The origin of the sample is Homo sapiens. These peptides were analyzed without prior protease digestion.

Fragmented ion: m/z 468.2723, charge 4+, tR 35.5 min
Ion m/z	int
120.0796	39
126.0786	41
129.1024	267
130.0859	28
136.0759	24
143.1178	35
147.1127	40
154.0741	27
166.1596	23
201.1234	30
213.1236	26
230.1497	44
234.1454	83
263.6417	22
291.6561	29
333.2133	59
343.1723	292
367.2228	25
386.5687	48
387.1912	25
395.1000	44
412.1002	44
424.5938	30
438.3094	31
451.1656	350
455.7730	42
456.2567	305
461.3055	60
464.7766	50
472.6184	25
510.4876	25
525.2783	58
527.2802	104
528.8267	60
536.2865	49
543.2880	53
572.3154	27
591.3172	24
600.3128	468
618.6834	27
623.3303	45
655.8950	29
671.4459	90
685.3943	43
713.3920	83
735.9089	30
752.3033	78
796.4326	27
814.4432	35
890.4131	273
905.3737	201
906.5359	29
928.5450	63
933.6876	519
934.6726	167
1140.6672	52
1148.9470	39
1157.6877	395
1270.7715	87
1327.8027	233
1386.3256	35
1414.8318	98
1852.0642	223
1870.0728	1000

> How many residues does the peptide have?
Its length is 17 residues.

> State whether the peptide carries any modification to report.
None to report.

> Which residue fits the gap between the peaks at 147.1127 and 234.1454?
The difference is 87.0327, which corresponds to serine (S), residue mass 87.0320.

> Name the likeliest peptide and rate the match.
RADLSGITKEQPLKVSK [0.99]

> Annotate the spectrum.
129.1024 (y1-H2O), 130.0859 (y1-NH3), 147.1127 (y1), 201.1234 (internal-LS), 230.1497 (internal-TK), 234.1454 (y2), 291.6561 (b6-H2O²⁺), 333.2133 (y3), 343.1723 (b3), 386.5687 (y10³⁺), 438.3094 (internal-PLKV), 455.7730 (y8-H2O²⁺), 456.2567 (b4), 461.3055 (y4), 464.7766 (y8²⁺), 525.2783 (b5-H2O), 528.8267 (y9²⁺), 536.2865 (b10²⁺), 543.2880 (b5), 572.3154 (a6), 591.3172 (b11-H2O²⁺), 600.3128 (b6), 655.8950 (y12-NH3²⁺), 671.4459 (y6), 685.3943 (a7), 713.3920 (b7), 796.4326 (b8-H2O), 814.4432 (b8), 928.5450 (y8), 1140.6672 (y10-NH3), 1157.6877 (y10), 1270.7715 (y11), 1327.8027 (y12), 1414.8318 (y13), 1870.0728 (prec)

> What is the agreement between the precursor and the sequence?
The m/z calculates to 468.2744, so the error is -4.4 ppm.